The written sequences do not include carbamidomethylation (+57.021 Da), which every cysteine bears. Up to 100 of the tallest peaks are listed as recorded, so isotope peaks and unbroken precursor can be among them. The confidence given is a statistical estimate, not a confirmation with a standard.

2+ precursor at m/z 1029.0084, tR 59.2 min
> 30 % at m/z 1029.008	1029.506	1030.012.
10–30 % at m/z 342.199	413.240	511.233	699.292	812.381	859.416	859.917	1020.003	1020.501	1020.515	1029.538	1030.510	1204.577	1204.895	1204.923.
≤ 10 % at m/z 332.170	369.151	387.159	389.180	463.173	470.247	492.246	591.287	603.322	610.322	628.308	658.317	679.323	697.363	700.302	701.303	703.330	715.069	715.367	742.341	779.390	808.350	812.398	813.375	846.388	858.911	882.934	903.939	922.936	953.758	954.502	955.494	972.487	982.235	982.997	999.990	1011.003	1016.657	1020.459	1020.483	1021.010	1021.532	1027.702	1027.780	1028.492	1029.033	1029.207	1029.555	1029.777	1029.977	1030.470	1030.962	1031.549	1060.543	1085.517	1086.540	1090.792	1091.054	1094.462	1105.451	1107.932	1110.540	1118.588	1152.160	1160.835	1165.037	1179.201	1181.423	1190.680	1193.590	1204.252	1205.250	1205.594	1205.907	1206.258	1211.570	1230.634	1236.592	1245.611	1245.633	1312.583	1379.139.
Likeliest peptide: VIEAGTGSGTVSSVLGMFCGK
Chance of being right: 99%
Formula: C87H145N23O30S2
Intensity explained: 40%
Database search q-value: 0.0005
Protein: tRNA (adenine(58)-N(1))-methyltransferase catalytic subunit TRM61 C-terminal domain-containing protein (NEF87_004049, A0ABY6HYX8)
Position in protein: 110-130
Organism: Candidatus Lokiarchaeum
Measured neutral mass: 2056.002 Da
Peak annotations:
ion	m/z
b3	342.199
b4	413.240
y4	511.233
b7-H2O	610.322
b8-H2O	697.363
y6	699.292
b8	715.367
y7	812.381
y19++	922.936
b11-H2O	954.502
b11	972.487
precursor-H2O++	1020.003
precursor-NH3++	1020.483
precursor-H2O++ M+1	1020.501
precursor-H2O++ M+2	1021.010
precursor++	1029.008
precursor++ M+1	1029.506
y10	1085.517
b14	1245.633

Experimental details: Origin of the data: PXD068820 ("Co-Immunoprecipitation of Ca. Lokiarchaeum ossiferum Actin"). Taxonomy: Candidatus Lokiarchaeum ossiferum. Recorded for this sample: material: formaldehyde-crosslinked cell lysate; treatment: IgG beads (control); extract: immunoprecipitation, on-bead digest. Protease used: trypsin. The data come from timsTOF HT.